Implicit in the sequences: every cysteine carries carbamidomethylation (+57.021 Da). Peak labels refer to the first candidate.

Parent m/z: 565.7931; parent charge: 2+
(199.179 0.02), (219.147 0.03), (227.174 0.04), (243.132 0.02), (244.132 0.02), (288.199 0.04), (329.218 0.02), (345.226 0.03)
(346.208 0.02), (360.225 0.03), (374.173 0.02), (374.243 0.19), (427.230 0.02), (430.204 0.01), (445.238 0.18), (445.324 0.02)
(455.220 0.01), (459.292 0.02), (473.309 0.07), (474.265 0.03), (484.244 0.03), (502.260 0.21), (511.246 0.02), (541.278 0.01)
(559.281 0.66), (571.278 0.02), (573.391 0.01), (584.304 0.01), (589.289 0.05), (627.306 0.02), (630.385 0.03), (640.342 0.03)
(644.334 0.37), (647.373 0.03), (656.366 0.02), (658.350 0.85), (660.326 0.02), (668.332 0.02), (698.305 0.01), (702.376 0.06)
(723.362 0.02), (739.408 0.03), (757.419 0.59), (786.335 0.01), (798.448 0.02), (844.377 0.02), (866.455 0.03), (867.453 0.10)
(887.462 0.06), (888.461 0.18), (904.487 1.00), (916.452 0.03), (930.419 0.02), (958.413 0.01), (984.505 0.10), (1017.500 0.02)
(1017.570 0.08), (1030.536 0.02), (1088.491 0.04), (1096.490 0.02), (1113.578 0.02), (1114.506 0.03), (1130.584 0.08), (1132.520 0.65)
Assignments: 243.132: b2; 288.199: y2; 345.226: y3; 374.173: b3; 584.304: b5; 627.306: y6-NH3; 644.334: y6; 739.408: y7-H2O; 757.419: y7; 888.461: y8; 1017.500: y9; 1130.584: prec
Potential peptides: {"IEMLPSDGLR": 0.99}
Calculated mass: 1129.5801 Da
Precursor mass error: -7.5 ppm
Backbone bonds with an ion: 7 of 9
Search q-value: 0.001
Organism: Mus musculus
Order not fixed by the main ion series: S6-D7, L9-R10

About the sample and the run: The sample under study is from Mus musculus. Experimental condition: material: sperm from caudal epididymis; time: 8 weeks old; multiplexed genotypes: Tmem232 knockout and wild type. Digestion enzyme: trypsin. The instrument in this experiment was timsTOF Pro. These are deconvoluted peaks, so an ion of higher charge, the precursor included, can appear at its 1+ m/z.